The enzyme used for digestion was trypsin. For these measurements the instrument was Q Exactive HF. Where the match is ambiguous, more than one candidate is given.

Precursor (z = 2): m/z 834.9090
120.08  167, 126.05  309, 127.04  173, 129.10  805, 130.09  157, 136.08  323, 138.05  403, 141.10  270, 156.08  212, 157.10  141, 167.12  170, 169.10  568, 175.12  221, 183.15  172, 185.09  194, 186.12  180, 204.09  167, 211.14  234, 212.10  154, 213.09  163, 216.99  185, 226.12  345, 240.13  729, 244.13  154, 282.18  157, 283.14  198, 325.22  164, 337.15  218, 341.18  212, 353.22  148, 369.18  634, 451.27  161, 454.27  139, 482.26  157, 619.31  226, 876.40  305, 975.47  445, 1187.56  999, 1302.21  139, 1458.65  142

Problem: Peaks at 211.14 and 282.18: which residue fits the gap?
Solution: The separation is 71.04, consistent with alanine (A) at residue mass 71.04.

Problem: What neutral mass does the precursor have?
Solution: 1667.803 Da. Working: subtract the proton mass 1.00728 from the m/z, then multiply by 2.

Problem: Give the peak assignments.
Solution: {"y1": 175.12, "a2": 183.15, "b2": 211.14, "int PAA": 240.13, "b3": 282.18, "a4": 325.22, "b4": 353.22, "int PAAE": 369.18, "a5": 454.27, "b5": 482.26, "y5": 619.31, "y8": 876.40, "y9": 975.47, "y11": 1187.56, "y14": 1458.65}

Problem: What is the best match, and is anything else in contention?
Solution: {"IPAAEPDVGAESVEER": 0.99}

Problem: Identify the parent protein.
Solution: Uncharacterized protein (IFM60648_08378, A0ABQ1AUQ2, Aspergillus lentulus), residues 18 to 33; the same sequence is also encoded elsewhere (other genes: 1).

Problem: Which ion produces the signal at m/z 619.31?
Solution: For m/z 619.31, the assignment is y5: the last 5 residues (SVEER), charge 1+.